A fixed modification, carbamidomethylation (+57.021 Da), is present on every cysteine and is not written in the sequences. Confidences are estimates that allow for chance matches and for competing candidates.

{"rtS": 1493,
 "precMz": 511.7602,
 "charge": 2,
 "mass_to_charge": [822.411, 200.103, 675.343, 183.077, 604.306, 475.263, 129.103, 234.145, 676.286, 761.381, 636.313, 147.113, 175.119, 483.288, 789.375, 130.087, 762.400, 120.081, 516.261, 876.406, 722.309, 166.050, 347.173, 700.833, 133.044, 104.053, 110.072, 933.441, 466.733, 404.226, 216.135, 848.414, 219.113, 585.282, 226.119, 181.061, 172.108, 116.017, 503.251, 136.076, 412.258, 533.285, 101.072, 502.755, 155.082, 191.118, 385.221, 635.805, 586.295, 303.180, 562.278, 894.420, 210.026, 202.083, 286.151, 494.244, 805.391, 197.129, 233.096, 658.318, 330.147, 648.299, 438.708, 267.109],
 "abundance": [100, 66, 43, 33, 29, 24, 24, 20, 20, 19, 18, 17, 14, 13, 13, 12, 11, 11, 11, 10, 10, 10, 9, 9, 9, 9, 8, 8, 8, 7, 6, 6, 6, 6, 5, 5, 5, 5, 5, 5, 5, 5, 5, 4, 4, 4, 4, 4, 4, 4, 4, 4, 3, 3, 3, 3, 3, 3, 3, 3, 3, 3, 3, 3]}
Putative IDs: {"AQFAEATQR as its M+1 isotope": "90%"}
Elemental formula: C43H68N14O15 | Backbone bonds with an ion: 7 of 8 | Precursor neutral mass: 1021.506 Da (M+1 peak)
Annotation: 175.119 [y1] | 303.180 [y2] | 404.226 [y3] | 475.263 [y4] | 604.306 [y5] | 675.343 [y6] | 822.411 [y7] | 200.103 [b2] | 347.173 [b3] | 286.151 [y2-NH3] | 586.295 [y5-H2O] | 658.318 [y6-NH3] | 805.391 [y7-NH3] | 933.441 [y8-NH3] | 466.733 [y8-H2O²⁺] | 183.077 [b2-NH3] | 330.147 [b3-NH3] | 172.108 [a2] | 191.118 [int(FA-CO)] | 219.113 [int(FA)] | 101.072 [immonium Q] | 120.081 [immonium F]
Probable second peptide in the scan: RVEMCISK, charge 2, m/z 511.76; its peaks: 147.113 [y1] | 234.145 [y2] | 385.221 [b3] | 516.261 [b4] | 789.375 [b6] | 876.406 [b7]

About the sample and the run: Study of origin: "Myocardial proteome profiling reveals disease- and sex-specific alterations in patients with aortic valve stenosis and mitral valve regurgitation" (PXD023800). The sample under study is from Homo sapiens. Recorded for this sample: run type: pooled QC; method: Q Exactive HF-X, label-free data-dependent acquisition, unfractionated. Proteins were digested with trypsin. Fragmentation method: HCD.